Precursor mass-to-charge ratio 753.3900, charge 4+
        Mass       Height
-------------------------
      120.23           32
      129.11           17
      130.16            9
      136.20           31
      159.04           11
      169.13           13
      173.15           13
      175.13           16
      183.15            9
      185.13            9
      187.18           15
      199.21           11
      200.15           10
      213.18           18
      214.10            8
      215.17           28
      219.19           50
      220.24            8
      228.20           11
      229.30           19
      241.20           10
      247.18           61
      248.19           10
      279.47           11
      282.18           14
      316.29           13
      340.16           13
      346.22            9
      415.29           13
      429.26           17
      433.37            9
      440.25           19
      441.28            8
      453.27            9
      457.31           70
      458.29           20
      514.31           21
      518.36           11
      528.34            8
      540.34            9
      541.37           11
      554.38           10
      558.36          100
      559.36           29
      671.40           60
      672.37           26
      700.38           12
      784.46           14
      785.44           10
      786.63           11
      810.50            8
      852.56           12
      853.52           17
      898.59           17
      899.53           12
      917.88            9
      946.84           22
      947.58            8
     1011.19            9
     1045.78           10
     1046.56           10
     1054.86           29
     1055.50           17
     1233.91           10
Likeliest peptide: VFVSLGGGSVSEGGAIRDNYFNLITPANR (very high, 99%)
PTMs: none
Molecular formula: C133H208N38O42
Precursor error: +0.0 ppm
Intensity explained: 60%
Bonds covered: 13 of 28
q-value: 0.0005
Protein match: chitinase (NU08_3367, A0A444VW43)
Location: 88-116
Residues the ladder does not order: V1-F2, L5-V10, G14-F21, P26-N28
Fragment matches:
120.23 immonium F
136.20 immonium Y
175.13 y_1+
219.19 a_2+
247.18 b_2+
346.22 b_3+
415.29 b_4-H2O+
433.37 b_4+
440.25 y_4-NH3+
457.31 y_4+
458.29 y_4+ isotope
518.36 a_5+
528.34 b_5-H2O+
540.34 y_5-H2O+
558.36 y_5+
559.36 y_5+ isotope
671.40 y_6+
672.37 y_6+ isotope
700.38 b_16-H2O++ or b_8-NH3+
784.46 y_7+
898.59 y_8+
899.53 y_8+ isotope
917.88 y_16++
946.84 y_17++
1011.19 y_18++
1054.86 y_19++

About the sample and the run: The specimen is from Flavobacterium sp. 316. Sample conditions: strain: DSM2064 (UW101); treatment: phosphate replete; dose: 1.4 mM KH2PO4; medium: Minimal A medium with glucose. The peptides result from digestion with trypsin. Spectra were acquired on Orbitrap Fusion ETD. Fragment m/z values are accurate only to about 0.5.